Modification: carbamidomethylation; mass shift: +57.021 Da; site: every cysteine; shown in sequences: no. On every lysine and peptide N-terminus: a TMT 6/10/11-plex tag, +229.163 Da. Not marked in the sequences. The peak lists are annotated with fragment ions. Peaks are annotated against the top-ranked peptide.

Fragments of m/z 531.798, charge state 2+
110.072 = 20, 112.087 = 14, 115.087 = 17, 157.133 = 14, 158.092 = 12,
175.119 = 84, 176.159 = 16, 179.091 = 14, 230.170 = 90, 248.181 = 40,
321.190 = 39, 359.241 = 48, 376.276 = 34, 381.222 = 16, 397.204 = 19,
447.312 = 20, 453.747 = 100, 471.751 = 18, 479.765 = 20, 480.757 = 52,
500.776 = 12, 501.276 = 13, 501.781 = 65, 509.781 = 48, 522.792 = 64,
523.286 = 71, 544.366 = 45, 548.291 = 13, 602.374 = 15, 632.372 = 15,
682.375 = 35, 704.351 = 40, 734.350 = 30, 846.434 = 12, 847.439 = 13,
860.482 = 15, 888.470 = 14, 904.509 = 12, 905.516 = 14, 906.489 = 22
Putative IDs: not identified

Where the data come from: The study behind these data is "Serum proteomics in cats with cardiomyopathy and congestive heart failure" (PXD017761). Biological source: Felis catus. Digestion enzyme: trypsin. Instrument used: Q Exactive.